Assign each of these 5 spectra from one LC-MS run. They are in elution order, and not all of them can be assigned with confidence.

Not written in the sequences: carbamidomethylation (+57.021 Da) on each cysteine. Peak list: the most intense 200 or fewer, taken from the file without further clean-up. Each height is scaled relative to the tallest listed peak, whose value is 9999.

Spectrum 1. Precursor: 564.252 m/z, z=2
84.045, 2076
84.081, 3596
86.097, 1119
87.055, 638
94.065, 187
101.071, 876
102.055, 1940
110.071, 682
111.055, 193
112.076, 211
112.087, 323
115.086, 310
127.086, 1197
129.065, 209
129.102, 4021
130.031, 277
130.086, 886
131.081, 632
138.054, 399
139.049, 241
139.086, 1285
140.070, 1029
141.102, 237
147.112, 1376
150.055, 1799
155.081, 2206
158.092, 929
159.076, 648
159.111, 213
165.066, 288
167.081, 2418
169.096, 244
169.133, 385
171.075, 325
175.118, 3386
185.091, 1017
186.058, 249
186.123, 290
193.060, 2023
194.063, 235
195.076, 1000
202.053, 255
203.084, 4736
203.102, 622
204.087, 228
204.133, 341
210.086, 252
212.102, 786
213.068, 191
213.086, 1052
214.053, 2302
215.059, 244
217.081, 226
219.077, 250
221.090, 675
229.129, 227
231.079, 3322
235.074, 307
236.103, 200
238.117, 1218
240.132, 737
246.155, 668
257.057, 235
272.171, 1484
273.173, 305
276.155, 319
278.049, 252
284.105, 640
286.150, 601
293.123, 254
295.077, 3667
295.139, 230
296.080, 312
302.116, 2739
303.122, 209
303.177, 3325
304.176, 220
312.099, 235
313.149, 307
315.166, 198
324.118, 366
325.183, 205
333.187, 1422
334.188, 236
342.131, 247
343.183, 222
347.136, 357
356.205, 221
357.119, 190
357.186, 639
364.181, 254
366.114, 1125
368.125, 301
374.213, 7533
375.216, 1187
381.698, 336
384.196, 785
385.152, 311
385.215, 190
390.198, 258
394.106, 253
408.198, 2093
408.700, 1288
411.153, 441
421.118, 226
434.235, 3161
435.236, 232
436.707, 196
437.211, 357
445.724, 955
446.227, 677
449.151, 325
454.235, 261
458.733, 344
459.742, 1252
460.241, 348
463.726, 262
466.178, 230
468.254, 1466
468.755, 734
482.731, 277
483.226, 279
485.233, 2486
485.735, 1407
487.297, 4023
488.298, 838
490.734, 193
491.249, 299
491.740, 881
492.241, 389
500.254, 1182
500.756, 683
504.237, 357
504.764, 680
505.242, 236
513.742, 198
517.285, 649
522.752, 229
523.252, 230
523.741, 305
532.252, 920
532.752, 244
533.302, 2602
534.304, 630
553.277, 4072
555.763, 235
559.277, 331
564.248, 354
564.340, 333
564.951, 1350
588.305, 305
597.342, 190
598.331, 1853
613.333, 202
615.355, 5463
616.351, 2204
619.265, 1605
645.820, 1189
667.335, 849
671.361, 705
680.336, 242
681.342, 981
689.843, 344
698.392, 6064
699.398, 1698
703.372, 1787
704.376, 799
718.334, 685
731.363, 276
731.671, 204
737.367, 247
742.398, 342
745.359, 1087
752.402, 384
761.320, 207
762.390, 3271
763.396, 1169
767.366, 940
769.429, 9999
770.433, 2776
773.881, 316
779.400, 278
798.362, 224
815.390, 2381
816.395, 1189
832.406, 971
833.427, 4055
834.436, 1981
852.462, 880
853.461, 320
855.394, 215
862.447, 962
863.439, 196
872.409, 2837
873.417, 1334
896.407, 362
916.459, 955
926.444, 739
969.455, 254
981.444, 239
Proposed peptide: ETESM[+15.9949]VTSAR at M+1 (confidence 80%)
Marked peaks:
ion	m/z
y1	175.118
y4	434.235
y5	533.302
E-H2O immonium	84.045
a1	102.055
y7-CH4SO	703.372
y3	333.187
b2-H2O	213.086
y6 isotope	681.342
y7	767.366
y1-NH3	158.092
y7-CH4SO isotope	704.376
y2	246.155
y5 isotope	534.304
a2	203.102
y8	896.407
R-NH3 immonium	112.087
b3-H2O	342.131
y6	680.336
y3 isotope	334.188
y4 isotope	435.236
y2-NH3	229.129

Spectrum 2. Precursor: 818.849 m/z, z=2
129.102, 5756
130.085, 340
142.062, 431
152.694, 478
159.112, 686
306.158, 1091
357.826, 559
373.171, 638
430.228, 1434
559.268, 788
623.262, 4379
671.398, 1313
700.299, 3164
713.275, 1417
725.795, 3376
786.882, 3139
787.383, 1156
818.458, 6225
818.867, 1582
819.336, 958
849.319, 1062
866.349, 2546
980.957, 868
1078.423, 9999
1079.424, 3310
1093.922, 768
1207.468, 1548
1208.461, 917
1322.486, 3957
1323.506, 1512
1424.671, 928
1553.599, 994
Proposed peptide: SVKDEPDQN[+0.9840]GMEMR (confidence 98%)
Modifications: deamidation on N9
Molecular formula: C64H105N19O27S2
Bonds covered: 7 of 13
Marked peaks:
ion	m/z
y9	1078.423
y5	623.262
y11	1322.486
y12²⁺	725.795
y9 isotope	1079.424
y7	866.349
y10	1207.468
b4	430.228
y2	306.158
y7-NH3	849.319
y10 isotope	1208.461
b5	559.268
a2	159.112
int KDE	373.171

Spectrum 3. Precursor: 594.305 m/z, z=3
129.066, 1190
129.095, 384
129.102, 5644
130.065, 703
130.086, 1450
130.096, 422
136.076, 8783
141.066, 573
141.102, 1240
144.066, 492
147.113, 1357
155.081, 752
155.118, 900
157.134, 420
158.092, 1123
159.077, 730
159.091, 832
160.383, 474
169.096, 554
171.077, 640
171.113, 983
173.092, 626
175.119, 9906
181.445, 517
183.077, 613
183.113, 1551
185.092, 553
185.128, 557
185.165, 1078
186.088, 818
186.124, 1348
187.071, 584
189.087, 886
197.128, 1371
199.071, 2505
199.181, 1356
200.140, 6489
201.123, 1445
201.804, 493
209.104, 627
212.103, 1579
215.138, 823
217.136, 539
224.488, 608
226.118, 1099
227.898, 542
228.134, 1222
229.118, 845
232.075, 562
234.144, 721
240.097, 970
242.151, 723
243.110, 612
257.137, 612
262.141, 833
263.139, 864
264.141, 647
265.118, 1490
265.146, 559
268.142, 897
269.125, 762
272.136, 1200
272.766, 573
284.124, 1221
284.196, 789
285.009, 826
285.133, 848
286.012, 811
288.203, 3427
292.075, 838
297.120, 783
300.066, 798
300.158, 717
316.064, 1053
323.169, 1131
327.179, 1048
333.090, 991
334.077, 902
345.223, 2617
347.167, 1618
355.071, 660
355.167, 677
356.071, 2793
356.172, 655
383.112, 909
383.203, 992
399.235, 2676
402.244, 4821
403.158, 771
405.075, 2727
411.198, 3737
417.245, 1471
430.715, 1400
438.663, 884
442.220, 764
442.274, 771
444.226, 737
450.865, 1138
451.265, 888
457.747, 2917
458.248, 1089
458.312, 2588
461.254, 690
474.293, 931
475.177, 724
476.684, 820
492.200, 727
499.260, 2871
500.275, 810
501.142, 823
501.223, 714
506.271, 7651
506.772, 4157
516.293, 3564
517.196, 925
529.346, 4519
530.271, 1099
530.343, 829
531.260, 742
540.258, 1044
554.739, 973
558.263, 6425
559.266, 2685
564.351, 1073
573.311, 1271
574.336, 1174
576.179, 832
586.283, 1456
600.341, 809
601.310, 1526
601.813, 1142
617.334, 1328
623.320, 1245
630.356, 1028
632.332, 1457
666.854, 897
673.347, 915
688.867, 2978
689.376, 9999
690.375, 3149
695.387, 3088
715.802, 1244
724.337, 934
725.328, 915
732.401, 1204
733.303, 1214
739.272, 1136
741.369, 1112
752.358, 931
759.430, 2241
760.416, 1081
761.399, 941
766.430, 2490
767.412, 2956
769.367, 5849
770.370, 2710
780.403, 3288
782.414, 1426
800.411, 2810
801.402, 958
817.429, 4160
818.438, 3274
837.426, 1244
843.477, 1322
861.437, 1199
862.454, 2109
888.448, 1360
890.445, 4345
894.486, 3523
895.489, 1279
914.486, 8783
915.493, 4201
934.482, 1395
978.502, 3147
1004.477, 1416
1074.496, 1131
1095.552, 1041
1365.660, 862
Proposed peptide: TTAHFPNPPQCAILGR at M+1 (confidence 99%)
Modifications: only the fixed ones
Molecular formula: C78H122N24O22S
Bonds covered: 10 of 15
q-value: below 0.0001
Marked peaks:
ion	m/z
y6	689.376
y1	175.119
y8	914.486
y9²⁺	506.271
b5	558.263
b7	769.367
y5	529.346
precursor²⁺	890.445
y8 isotope	915.493
y7	817.429
y9²⁺ isotope	506.772
b4	411.198
y7 isotope	818.438
y6 isotope	690.375
y8²⁺	457.747
y7-NH3	800.411
b7 isotope	770.370
b5 isotope	559.266
y3	345.223
y4	458.312
int PPQ	323.169
b10-NH3	1074.496
y1-NH3	158.092
a7	741.369
a5	530.271
y8²⁺ isotope	458.248
b5-H2O	540.258
a4	383.203
int ILG	284.196
int AHF	356.172
b2-H2O	185.092

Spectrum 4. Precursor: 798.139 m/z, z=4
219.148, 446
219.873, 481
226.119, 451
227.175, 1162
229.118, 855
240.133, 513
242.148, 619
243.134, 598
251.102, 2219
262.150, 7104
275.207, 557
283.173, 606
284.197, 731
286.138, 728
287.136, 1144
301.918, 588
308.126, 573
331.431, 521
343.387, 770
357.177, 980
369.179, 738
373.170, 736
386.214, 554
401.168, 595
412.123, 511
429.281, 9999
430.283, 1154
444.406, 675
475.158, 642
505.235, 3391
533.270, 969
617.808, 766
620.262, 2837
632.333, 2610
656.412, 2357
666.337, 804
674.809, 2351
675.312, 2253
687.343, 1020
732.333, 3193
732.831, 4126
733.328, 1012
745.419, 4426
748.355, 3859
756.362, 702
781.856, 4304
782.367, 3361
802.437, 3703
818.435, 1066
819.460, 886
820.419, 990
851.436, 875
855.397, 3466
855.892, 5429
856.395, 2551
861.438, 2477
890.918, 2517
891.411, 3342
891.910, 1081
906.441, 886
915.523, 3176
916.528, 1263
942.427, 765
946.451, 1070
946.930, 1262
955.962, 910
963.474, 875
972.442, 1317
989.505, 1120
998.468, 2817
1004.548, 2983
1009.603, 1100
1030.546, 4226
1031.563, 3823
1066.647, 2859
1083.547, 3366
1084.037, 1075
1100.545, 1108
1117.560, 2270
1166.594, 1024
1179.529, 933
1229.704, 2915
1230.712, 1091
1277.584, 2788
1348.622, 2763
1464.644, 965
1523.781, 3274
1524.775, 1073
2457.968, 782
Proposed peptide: KFQEVIGIDYSQAFVDACQQLKDQDSR at M+1 (confidence 99%)
Modifications: only the fixed ones
Molecular formula: C138H214N38O47S
Bonds covered: 20 of 26
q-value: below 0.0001
Marked peaks:
ion	m/z
y2	262.150
y14²⁺ isotope	855.892
b6	745.419
y13²⁺	781.856
b9	1030.546
y12²⁺ isotope	732.831
y6	748.355
b7	802.437
y14²⁺	855.397
y4	505.235
y12²⁺	732.333
b8	915.523
y5	620.262
y17²⁺	998.468
y10	1277.584
y11	1348.622
b5	632.333
y14²⁺ 2nd isotope	856.395
y15²⁺	890.918
y7	861.438
y11²⁺	674.809
y9	1117.560
y11²⁺ isotope	675.312
int YS	251.102
b8 isotope	916.528
int SQA	287.136
y8	989.505
y9-NH3	1100.545
y16-NH3²⁺	946.451
y12²⁺ 2nd isotope	733.328
int QEV	357.177
b4	533.270
int EV	229.118
int IGI	284.197
int GID	286.138
int DACQ	475.158
int QL	242.148
b3-H2O	386.214

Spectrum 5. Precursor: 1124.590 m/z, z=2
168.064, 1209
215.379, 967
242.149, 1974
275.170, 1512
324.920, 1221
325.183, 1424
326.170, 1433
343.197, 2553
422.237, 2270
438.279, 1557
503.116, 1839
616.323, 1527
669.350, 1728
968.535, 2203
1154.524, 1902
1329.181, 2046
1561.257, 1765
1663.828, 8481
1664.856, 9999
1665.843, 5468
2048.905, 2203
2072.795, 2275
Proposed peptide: QLTLQPQLGNADLNATFFGAK at M+1 (confidence 85%)
Modifications: none
Molecular formula: C101H159N27O31
Bonds covered: 6 of 20
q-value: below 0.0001
Marked peaks:
ion	m/z
y16	1663.828
b3	343.197
y4	422.237
y9	968.535
b2	242.149
b4-H2O	438.279
y3	275.170
b3-NH3	326.170
b3-H2O	325.183

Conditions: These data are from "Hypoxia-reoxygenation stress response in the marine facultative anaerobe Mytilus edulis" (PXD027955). In terms of species, the sample is from Mytilus edulis. Sample details: material: digestive gland mitochondria; extract: phosphoprotein enrichment; treatment: normoxic control. Peptides were produced with trypsin as the protease. Recorded on Q Exactive.